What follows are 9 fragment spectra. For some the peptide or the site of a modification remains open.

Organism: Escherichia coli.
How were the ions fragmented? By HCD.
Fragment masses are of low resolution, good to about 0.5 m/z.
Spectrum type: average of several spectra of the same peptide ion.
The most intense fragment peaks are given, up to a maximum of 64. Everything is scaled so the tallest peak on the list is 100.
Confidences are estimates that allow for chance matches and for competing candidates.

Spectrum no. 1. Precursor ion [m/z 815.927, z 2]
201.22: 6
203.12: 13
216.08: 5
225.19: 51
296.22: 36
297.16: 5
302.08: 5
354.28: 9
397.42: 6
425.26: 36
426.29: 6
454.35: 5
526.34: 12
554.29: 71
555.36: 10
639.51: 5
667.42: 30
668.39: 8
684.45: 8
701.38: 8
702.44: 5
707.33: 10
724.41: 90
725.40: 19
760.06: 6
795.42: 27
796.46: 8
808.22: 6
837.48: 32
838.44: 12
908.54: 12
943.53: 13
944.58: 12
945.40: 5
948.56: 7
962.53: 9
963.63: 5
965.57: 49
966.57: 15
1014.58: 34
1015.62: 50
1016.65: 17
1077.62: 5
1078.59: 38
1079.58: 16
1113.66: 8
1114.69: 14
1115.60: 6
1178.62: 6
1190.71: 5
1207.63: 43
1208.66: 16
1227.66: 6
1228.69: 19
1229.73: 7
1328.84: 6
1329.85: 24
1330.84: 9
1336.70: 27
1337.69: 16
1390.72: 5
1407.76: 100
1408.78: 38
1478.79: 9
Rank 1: MAVTN(deam)VAELNALVER [0.50] or MAVTNVAELN(deam)ALVER [0.35]
Ion assignments, assuming the first:
| m/z | ion |
|---|---|
| 203.12 | b2 |
| 302.08 | b3 |
| 684.45 | y6-NH3 |
| 701.38 | y6 |
| 702.44 | y6 iso1 |
| 943.53 | y8 |
| 1014.58 | y9 |
| 1113.66 | y10 |
| 1228.69 | y11 or b12 |
| 1329.85 | y12 |
| 1330.84 | y12 iso1 |

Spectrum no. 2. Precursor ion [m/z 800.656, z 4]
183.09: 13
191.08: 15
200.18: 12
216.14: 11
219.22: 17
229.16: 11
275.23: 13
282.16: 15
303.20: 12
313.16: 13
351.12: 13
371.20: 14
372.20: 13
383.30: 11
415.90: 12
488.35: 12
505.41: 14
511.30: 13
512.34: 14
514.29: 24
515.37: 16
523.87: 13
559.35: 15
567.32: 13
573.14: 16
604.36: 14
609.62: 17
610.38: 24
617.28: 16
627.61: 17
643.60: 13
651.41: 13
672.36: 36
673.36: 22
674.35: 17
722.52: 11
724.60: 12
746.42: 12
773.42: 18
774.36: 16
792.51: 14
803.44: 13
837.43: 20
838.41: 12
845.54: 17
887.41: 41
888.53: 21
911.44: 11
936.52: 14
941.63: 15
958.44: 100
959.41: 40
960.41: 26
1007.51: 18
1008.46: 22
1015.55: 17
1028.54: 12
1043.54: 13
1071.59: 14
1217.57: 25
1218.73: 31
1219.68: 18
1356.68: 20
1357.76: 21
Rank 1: AFSQAVSGLNAAATNLDVIGNNIANSATYGFK [0.90]
Order not shown by the fragments: A1-F2, S3-A5, S7-I19, G20-N22, S26-T28, G30-K32
Ion assignments:
| m/z | ion |
|---|---|
| 191.08 | a2 |
| 219.22 | b2 |
| 351.12 | y3 |
| 505.41 | b5 |
| 514.29 | y4 |
| 604.36 | b6 |
| 773.42 | y7 |
| 887.41 | y8 |
| 888.53 | y8 iso1 |
| 958.44 | y9 |
| 959.41 | y9 iso1 |
| 1028.54 | b11-H2O |
| 1071.59 | y10 |
| 1356.68 | y13 |

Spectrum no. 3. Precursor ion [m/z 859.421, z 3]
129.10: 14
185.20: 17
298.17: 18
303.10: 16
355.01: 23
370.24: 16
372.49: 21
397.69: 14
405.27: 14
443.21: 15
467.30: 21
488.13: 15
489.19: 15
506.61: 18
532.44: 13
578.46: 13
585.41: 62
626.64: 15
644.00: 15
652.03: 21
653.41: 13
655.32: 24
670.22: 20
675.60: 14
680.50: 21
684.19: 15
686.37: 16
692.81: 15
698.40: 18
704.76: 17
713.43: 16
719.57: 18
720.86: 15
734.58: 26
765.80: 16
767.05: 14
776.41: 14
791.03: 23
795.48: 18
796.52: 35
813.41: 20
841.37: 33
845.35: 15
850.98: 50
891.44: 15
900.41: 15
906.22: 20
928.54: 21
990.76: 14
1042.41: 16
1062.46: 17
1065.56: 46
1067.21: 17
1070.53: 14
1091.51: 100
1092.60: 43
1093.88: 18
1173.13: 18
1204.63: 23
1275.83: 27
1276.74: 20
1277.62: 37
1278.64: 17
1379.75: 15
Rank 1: NGMDMGIVNAGQLAIYDDLPAELR [0.90]
Order not shown by the fragments: N1-M3, D4-L13, P20-R24
Ion assignments:
| m/z | ion |
|---|---|
| 303.10 | b3 |
| 585.41 | y5 |
| 698.40 | y6 |
| 734.58 | b15-H2O(2+) |
| 795.48 | y7-H2O |
| 796.52 | y7-NH3 |
| 813.41 | y7 |
| 928.54 | y8 |
| 1042.41 | b11-H2O |
| 1091.51 | y9 |
| 1092.60 | y9 iso1 |
| 1204.63 | y10 |
| 1275.83 | y11 |
| 1276.74 | y11 iso1 |

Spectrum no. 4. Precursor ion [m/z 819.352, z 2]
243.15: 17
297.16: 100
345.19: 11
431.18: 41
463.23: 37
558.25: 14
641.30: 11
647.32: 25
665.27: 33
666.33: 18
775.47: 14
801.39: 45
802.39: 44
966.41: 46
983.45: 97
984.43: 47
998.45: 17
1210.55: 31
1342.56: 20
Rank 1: N(deam)DLSYAGNFLNMMF [0.75] or NDLSYAGN(deam)FLNMMF [0.15]
Ion assignments, assuming the first:
| m/z | ion |
|---|---|
| 297.16 | y2 |
| 431.18 | b4 |
| 647.32 | b6-H2O |
| 665.27 | b6 |
| 666.33 | b6 iso1 |
| 802.39 | y6 |
| 966.41 | b9-NH3 |
| 983.45 | b9 |
| 984.43 | b9 iso1 |
| 1210.55 | b11 |

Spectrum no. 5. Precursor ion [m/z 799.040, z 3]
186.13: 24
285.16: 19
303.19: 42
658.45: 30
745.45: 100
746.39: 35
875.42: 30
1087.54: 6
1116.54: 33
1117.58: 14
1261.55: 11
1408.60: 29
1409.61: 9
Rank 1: NAVEN(deam)HFDTSYELESLLEQR [0.90]
Order not shown by the fragments: N1-A2, E4-E12, L13-E14, L16-E18, Q19-R20
Ion assignments:
| m/z | ion |
|---|---|
| 186.13 | b2 |
| 285.16 | b3 |
| 303.19 | y2 |
| 658.45 | y5 |
| 745.45 | y6 |
| 746.39 | y6 iso1 |
| 1116.54 | b10 or y9 |
| 1261.55 | b11-H2O |
| 1408.60 | b12 |
| 1409.61 | b12 iso1 |

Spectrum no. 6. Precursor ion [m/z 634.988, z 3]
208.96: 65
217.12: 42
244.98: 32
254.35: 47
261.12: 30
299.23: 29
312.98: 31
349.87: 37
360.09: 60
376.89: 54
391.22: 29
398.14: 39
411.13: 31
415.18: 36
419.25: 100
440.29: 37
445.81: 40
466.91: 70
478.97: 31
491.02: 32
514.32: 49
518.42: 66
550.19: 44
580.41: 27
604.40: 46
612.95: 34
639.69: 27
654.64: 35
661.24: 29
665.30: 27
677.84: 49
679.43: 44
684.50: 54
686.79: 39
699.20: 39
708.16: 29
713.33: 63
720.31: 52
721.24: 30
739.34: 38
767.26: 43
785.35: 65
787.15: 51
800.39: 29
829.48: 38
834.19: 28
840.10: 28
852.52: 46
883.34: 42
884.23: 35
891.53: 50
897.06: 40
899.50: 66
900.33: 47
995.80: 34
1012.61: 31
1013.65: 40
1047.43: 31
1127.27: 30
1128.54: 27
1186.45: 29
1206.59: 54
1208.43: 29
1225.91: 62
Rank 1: ATVFIFPDLNTGN(deam)TTYK [0.95]
Order not shown by the fragments: A1-F4, P7-D8, G12-T14, T15-K17
Ion assignments:
| m/z | ion |
|---|---|
| 391.22 | a4 |
| 411.13 | y3 |
| 419.25 | b4 |
| 514.32 | b5-H2O |
| 612.95 | y11(2+) |
| 679.43 | b6 |
| 684.50 | y6 |
| 686.79 | y12(2+) |
| 785.35 | y7 |
| 891.53 | b8 |
| 899.50 | y8 |
| 900.33 | y8 iso1 |
| 1012.61 | y9 |

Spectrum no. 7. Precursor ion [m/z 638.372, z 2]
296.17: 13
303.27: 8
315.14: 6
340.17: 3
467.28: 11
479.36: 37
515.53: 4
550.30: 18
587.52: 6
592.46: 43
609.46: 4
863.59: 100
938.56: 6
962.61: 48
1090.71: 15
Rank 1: QGQVATVL(+6)SAPAK [0.90]
Order not shown by the fragments: Q1-G2, A5-V7, L8-A10, P11-K13
Ion assignments:
| m/z | ion |
|---|---|
| 296.17 | b3-H2O |
| 315.14 | y3 |
| 467.28 | b5-NH3 |
| 592.46 | y6 |
| 863.59 | y9 |
| 962.61 | y10 |
| 1090.71 | y11 |

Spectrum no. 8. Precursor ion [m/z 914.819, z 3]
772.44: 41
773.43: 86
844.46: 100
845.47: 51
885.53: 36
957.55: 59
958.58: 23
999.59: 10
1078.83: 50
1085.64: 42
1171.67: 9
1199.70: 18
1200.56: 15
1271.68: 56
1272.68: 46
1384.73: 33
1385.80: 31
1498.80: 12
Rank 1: QTDLEPGKYNVILGEQLASQLGVNR [0.90]
Order not shown by the fragments: Q1-D3, L4-E5, P6-I12, G14-E15, S19-R25
Ion assignments:
| m/z | ion |
|---|---|
| 773.43 | y7 |
| 844.46 | y8 |
| 845.47 | y8 iso1 |
| 957.55 | y9 |
| 958.58 | y9 iso1 |
| 1078.83 | y20(2+) |
| 1085.64 | y10 |
| 1199.70 | y22(2+) |
| 1271.68 | y12 |
| 1272.68 | y12 iso1 |
| 1384.73 | y13 |
| 1385.80 | y13 iso1 |

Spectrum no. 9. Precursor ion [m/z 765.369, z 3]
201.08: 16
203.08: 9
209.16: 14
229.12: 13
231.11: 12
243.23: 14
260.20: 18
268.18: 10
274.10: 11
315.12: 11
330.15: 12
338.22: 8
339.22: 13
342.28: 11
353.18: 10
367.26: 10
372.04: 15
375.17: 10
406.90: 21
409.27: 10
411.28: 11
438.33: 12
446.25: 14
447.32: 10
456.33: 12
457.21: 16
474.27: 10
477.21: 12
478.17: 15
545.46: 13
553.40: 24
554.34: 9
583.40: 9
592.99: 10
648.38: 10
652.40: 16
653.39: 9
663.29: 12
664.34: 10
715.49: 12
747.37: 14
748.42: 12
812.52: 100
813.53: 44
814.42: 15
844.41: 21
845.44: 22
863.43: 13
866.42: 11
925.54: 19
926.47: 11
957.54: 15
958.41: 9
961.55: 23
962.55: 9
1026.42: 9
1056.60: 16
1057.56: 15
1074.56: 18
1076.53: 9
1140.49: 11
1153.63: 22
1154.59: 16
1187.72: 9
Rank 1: DDVM(ox)GESLYN(deam)PMLPGIVADLK [0.99]
Order not shown by the fragments: G5-E6, S7-L8, G15-I16
Ion assignments:
| m/z | ion |
|---|---|
| 203.08 | a2 |
| 231.11 | b2 |
| 260.20 | y2 |
| 330.15 | b3 |
| 375.17 | y3 |
| 406.90 | y8(2+) |
| 446.25 | y4 |
| 477.21 | b4 |
| 545.46 | y5 |
| 663.29 | b6 |
| 715.49 | y7 |
| 812.52 | y8 |
| 813.53 | y8 iso1 |
| 863.43 | b8 |
| 866.42 | b16-H2O(2+) |
| 925.54 | y9 |
| 926.47 | y9 iso1 |
| 1026.42 | b9 |
| 1056.60 | y10 |
| 1074.56 | b20(2+) |
| 1153.63 | y11 |
| 1154.59 | y11 iso1 |